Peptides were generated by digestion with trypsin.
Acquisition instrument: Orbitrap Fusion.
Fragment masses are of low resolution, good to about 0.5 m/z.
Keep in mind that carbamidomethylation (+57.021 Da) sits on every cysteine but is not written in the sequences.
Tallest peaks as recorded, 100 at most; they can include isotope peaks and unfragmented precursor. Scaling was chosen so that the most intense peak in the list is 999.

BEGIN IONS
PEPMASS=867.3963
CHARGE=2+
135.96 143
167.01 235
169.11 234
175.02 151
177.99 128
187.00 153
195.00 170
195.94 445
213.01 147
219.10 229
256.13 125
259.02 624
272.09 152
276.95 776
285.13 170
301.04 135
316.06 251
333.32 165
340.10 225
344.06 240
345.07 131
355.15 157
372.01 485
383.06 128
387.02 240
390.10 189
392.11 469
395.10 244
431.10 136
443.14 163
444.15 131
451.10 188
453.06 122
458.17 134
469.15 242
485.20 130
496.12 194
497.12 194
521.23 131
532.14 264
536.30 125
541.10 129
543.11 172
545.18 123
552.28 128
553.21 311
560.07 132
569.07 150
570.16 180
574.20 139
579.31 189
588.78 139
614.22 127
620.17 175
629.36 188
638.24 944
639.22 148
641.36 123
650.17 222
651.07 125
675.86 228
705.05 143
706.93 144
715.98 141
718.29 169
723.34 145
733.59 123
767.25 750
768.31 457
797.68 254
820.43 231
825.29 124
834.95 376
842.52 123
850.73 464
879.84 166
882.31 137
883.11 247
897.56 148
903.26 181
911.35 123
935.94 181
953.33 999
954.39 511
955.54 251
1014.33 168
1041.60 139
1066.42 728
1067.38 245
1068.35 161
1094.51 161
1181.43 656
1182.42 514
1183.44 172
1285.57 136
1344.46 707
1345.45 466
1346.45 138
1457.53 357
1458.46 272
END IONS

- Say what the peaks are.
  y8 953.33, y6 638.24, b2 276.95, y7 767.25, y9 1066.42, y11 1344.46, y10 1181.43, b2-H2O 259.02, y10 isotope 1182.42, y8 isotope 954.39, b3-H2O 372.01, y11 isotope 1345.45, y7 isotope 768.31, y12 1457.53, b4 553.21, y12 isotope 1458.46, y9 isotope 1067.38, y3 395.10, b5-H2O 650.17, y4 496.12, b3 390.10, y6-H2O 620.17, y1 175.02, y6 isotope 639.22, imm. Y 135.96, b5-H2O isotope 651.07

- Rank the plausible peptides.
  {"EM[Oxidation]IYDLWEAATGYR": "99%"}

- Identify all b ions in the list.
  b2, b3 and b4.